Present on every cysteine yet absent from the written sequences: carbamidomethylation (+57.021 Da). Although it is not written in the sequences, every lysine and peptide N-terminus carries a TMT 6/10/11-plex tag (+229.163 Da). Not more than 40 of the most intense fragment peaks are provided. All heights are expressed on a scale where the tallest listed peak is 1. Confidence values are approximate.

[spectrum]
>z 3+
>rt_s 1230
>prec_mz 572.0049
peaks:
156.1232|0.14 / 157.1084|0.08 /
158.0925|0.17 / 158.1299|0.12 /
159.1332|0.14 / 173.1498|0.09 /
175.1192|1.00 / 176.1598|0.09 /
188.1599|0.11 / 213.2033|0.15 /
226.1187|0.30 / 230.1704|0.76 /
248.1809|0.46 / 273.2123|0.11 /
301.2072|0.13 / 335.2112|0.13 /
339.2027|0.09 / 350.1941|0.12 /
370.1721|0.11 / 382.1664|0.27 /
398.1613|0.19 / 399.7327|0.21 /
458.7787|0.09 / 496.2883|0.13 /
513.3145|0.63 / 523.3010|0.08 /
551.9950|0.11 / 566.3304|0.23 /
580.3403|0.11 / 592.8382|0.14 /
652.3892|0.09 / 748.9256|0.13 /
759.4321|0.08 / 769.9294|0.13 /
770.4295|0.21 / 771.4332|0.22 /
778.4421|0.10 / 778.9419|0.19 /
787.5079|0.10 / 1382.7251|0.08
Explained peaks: 175.1192: y1, 513.3145: y4, 335.2112: y5 2+, 399.7327: y6 2+, 301.2072: b1, 787.5079: b3, 458.7787: b4 2+, 523.3010: b5 2+, 157.1084: y1-H2O, 158.0925: y1-NH3, 496.2883: y4-NH3, 652.3892: y5-NH3, 592.8382: b6-NH3 2+, 273.2123: a1, 566.3304: precursor-NH3 3+, 226.1187: internal-PQ, 339.2027: internal-PQI, 230.1704: tag ion
Ranked matches:
* AKEEERPQIR	very high, 99%
Theoretical neutral mass: 1712.9939 Da
Mass error: -0.6 ppm
Matched intensity: 57%
Backbone bonds with an ion: 6 of 9
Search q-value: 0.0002
Protein: Unconventional myosin-Va (Myo5a, Q99104)
Protein positions: 1188-1197
Protein's organism: Mus musculus
Observed mass: 1712.993 Da
Order not fixed by the main ion series: K2-E3, P7-I9

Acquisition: Taxonomy: Mus musculus. Experimental condition: run type: fraction series; material: hippocampus; time: 12 months of age; extract: RIPA-insoluble fraction (8 M urea, 2% SDS); tmt mix: wild type and N40K transgenic; fraction: 35. The protease here was trypsin. Fragmentation was carried out by HCD, with Q Exactive HF as the instrument.